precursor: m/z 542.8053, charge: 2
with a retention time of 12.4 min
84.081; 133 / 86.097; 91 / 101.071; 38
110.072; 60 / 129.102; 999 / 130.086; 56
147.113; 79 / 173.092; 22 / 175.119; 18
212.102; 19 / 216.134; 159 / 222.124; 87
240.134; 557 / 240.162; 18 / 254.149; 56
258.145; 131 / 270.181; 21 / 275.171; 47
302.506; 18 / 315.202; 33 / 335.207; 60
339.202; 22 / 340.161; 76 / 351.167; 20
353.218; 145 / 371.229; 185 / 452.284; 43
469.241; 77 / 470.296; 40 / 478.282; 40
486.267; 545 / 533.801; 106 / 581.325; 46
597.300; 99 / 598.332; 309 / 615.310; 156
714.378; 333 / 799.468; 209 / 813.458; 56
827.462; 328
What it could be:
1) EKIVEPNQK: 0.99
Modifications: none
Elemental formula: C47H81N13O16
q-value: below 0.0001
Organism: Nasonia vitripennis
What each peak is: imm K-17 = 84.081; imm L/I = 86.097; imm Q = 101.071; y1-18 = 129.102; y1-17 = 130.086; y1 = 147.113; PN internal = 212.102; b2-18 = 240.134; b2 = 258.145; y2 = 275.171; PNQ internal = 340.161; b3-18 = 353.218; b3 = 371.229; b4-18 = 452.284; y4-17 = 469.241; b4 = 470.296; y8^2+ = 478.282; y4 = 486.267; parent-18^2+ = 533.801; b5-18 = 581.325; y5-18 = 597.300; y5 = 615.310; y6 = 714.378; y7 = 827.462

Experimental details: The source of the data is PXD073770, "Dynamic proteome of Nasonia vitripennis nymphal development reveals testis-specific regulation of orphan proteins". The origin of the sample is Nasonia vitripennis. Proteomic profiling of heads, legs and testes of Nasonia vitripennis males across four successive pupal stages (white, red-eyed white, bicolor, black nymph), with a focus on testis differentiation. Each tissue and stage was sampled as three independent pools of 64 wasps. Peptides were produced with trypsin as the protease. The instrument used was Q Exactive HF.